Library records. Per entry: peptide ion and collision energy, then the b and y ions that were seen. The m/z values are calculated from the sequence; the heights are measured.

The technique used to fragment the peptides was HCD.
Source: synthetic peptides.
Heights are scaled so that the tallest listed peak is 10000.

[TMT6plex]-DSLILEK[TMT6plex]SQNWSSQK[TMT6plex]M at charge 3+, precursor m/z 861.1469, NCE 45
• 345.197 | 6802 b1
• 432.229 | 8501 b2
• 507.316 | 2400 y2
• 545.313 | 10000 b3
• 629.395 | 800 b7++
• 635.375 | 800 y3
• 658.397 | 6099 b4
• 672.911 | 300 b8++
• 722.407 | 1400 y4
• 736.940 | 300 b9++
• 771.481 | 2300 b5
• 793.961 | 800 b10++
• 809.439 | 1600 y5
• 900.524 | 1899 b6
• 995.518 | 700 y6
• 1109.561 | 300 y7
• 1324.652 | 200 y9

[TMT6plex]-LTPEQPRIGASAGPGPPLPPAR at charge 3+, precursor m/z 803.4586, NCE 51
• 172.108 | 300 y3++
• 175.119 | 7598 y1
• 246.156 | 800 y2
• 343.209 | 1899 y3
• 343.254 | 8599 b1
• 440.262 | 8398 y4
• 444.302 | 10000 b2
• 526.309 | 400 b7++
• 553.346 | 500 y5
• 650.398 | 2000 y6
• 670.397 | 5098 b4
• 690.396 | 1899 b11++
• 725.914 | 1100 b12++
• 747.451 | 1600 y7
• 754.425 | 3401 b13++
• 798.456 | 3601 b5
• 804.473 | 900 y8
• 831.462 | 800 b15++
• 901.525 | 1000 y9
• 958.547 | 900 y10
• 1029.584 | 1200 y11
• 1116.616 | 500 y12
• 1244.675 | 1300 y14
• 1357.759 | 700 y15

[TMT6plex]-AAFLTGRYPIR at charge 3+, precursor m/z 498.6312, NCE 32
• 175.119 | 9600 y1
• 274.663 | 300 y4++
• 288.203 | 200 y2
• 301.207 | 600 b1
• 352.714 | 200 y5++
• 372.244 | 2300 b2
• 381.224 | 500 y6++
• 385.256 | 2500 y3
• 431.748 | 400 y7++
• 473.787 | 3899 b7++
• 488.290 | 300 y8++
• 519.313 | 8501 b3
• 548.319 | 3601 y4
• 555.319 | 3701 b8++
• 561.825 | 500 y9++
• 597.343 | 1700 y10++
• 603.845 | 2400 b9++
• 632.397 | 4700 b4
• 660.387 | 10000 b10++
• 733.445 | 800 b5
• 790.466 | 300 b6

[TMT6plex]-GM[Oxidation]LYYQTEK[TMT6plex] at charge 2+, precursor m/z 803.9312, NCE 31
• 287.192 | 1899 b1
• 376.276 | 10000 y1
• 434.227 | 2900 b2
• 505.318 | 3601 y2
• 547.311 | 2600 b3
• 606.366 | 5698 y3
• 710.374 | 4800 b4
• 734.425 | 5498 y4
• 873.438 | 2900 b5
• 897.488 | 8398 y5
• 1001.496 | 1801 b6
• 1060.551 | 5400 y6
• 1173.635 | 3000 y7
• 1231.587 | 2300 b8

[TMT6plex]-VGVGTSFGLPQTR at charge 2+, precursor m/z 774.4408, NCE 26
• 175.119 | 3201 y1
• 276.167 | 700 y2
• 329.239 | 8901 b1
• 386.260 | 2800 b2
• 485.328 | 6001 b3
• 501.278 | 5200 y4
• 542.350 | 1300 b4
• 614.362 | 600 y5
• 643.398 | 1400 b5
• 671.383 | 1700 y6
• 730.430 | 1500 b6
• 818.452 | 1200 y7
• 877.498 | 1200 b7
• 905.484 | 2000 y8
• 934.520 | 2600 b8
• 1006.532 | 1500 y9
• 1047.604 | 10000 b9
• 1063.553 | 7100 y10
• 1162.621 | 1500 y11
• 1219.643 | 8999 y12
• 1272.715 | 900 b11
• 1373.763 | 1500 b12

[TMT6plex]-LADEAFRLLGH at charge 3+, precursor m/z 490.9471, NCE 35
• 156.077 | 6201 y1
• 213.098 | 2600 y2
• 326.182 | 400 y3
• 343.254 | 700 b1
• 371.722 | 300 y6++
• 407.240 | 700 y7++
• 414.291 | 600 b2
• 439.266 | 400 y4
• 471.761 | 800 y8++
• 516.787 | 3101 b7++
• 529.318 | 3799 b3
• 573.329 | 1600 b8++
• 595.367 | 300 y5
• 629.871 | 2300 b9++
• 658.382 | 10000 b10++
• 729.398 | 1200 b5
• 742.436 | 700 y6
• 813.473 | 600 y7
• 876.466 | 400 b6
• 1128.580 | 300 y10

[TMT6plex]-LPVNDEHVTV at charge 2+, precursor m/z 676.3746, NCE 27
• 110.071 | 1200 imm(H)
• 219.134 | 100 y2
• 318.202 | 100 y3
• 343.254 | 900 b1
• 455.261 | 300 y4
• 517.777 | 10000 b7++
• 539.375 | 100 b3
• 567.311 | 6499 b8++
• 584.304 | 300 y5
• 617.835 | 3101 b9++
• 653.418 | 100 b4
• 768.445 | 800 b5
• 897.488 | 1300 b6
• 1009.495 | 200 y9
• 1034.547 | 200 b7

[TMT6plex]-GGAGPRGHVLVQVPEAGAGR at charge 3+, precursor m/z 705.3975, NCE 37
• 175.119 | 1500 y1
• 287.192 | 200 b1
• 329.169 | 900 y7++
• 360.199 | 400 y4
• 363.216 | 1100 b6++
• 391.727 | 300 b7++
• 415.250 | 300 b3
• 431.236 | 3799 y5
• 460.257 | 1300 b8++
• 472.272 | 500 b4
• 509.791 | 1899 b9++
• 560.279 | 400 y6
• 566.333 | 4399 b10++
• 615.867 | 3899 b11++
• 657.331 | 6602 y7
• 679.896 | 10000 b12++
• 725.426 | 300 b6
• 729.431 | 4800 b13++
• 756.400 | 1100 y8
• 777.957 | 300 b14++
• 821.960 | 300 y16++
• 842.478 | 1500 b15++
• 850.471 | 400 y17++
• 877.997 | 300 b16++
• 884.458 | 2100 y9
• 906.508 | 300 b17++
• 914.500 | 300 y19++
• 970.537 | 900 b19++
• 983.527 | 1500 y10
• 1096.611 | 1600 y11
• 1195.679 | 300 y12

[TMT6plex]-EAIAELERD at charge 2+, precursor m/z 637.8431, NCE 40
• 134.045 | 300 y1
• 290.146 | 4099 y2
• 359.213 | 5000 b1
• 419.188 | 500 y3
• 430.250 | 6099 b2
• 532.273 | 3501 y4
• 543.334 | 5801 b3
• 571.324 | 1000 b8++
• 614.371 | 7598 b4
• 661.315 | 600 y5
• 732.352 | 1600 y6
• 743.414 | 10000 b5
• 856.498 | 1700 b6
• 916.473 | 3000 y8
• 985.540 | 1500 b7

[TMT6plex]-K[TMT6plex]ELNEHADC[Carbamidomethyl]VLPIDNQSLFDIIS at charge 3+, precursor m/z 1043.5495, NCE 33
• 219.134 | 300 y2
• 536.824 | 200 b5++
• 587.428 | 100 b1
• 605.353 | 700 b6++
• 640.872 | 600 b7++
• 698.385 | 2000 b8++
• 778.401 | 2100 b9++
• 827.935 | 4600 b10++
• 884.477 | 10000 b11++
• 933.003 | 300 b12++
• 943.598 | 100 b4
• 989.545 | 800 b13++
• 1047.059 | 800 b14++
• 1072.640 | 200 b5
• 1104.080 | 500 b15++
• 1168.109 | 300 b16++
• 1211.625 | 200 b17++
• 1268.167 | 200 b18++
• 1395.763 | 200 b8
• 1399.215 | 300 b20++
• 1767.946 | 100 b11

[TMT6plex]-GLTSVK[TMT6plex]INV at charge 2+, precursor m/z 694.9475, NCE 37
• 232.129 | 200 y2
• 287.192 | 3201 b1
• 400.276 | 3401 b2
• 401.273 | 300 y5++
• 501.323 | 2500 b3
• 522.845 | 10000 b6++
• 579.387 | 5298 b7++
• 588.355 | 3000 b4
• 636.408 | 6602 b8++
• 687.424 | 3601 b5
• 702.471 | 3401 y4
• 801.540 | 900 y5
• 888.572 | 2900 y6
• 989.619 | 1899 y7
• 1044.682 | 300 b6
• 1102.703 | 600 y8

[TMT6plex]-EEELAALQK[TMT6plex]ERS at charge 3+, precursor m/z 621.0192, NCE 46
• 262.151 | 1500 y2
• 359.213 | 1899 b1
• 391.194 | 500 y3
• 438.759 | 200 y5++
• 488.255 | 3401 b2
• 495.301 | 100 y6++
• 530.819 | 200 y7++
• 566.338 | 400 y8++
• 617.298 | 10000 b3
• 622.880 | 400 y9++
• 687.401 | 100 y10++
• 730.382 | 6401 b4
• 748.451 | 400 y4
• 751.922 | 400 y11++
• 801.419 | 6499 b5
• 872.456 | 3701 b6
• 876.510 | 500 y5
• 985.540 | 900 b7
• 989.594 | 700 y6
• 1060.631 | 1000 y7
• 1113.599 | 500 b8
• 1131.668 | 1700 y8
• 1244.752 | 600 y9
• 1373.795 | 300 y10
• 1502.838 | 300 y11

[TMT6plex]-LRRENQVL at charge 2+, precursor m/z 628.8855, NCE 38
• 132.102 | 938 y1
• 231.170 | 1562 y2
• 343.254 | 1406 b1
• 392.753 | 4219 b4++
• 449.775 | 7188 b5++
• 499.355 | 1875 b2
• 513.804 | 10000 b6++
• 563.338 | 5938 b7++
• 655.456 | 1406 b3
• 758.416 | 2344 y6

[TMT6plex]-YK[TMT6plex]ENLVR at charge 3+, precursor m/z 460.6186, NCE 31
• 175.119 | 8799 y1
• 274.187 | 300 y2
• 375.749 | 800 b2++
• 387.271 | 200 y3
• 393.234 | 300 b1
• 440.271 | 2900 b3++
• 494.311 | 1200 y6++
• 497.292 | 8799 b4++
• 501.314 | 1200 y4
• 553.834 | 10000 b5++
• 603.368 | 7002 b6++
• 630.357 | 300 y5
• 993.577 | 300 b4
• 1106.661 | 100 b5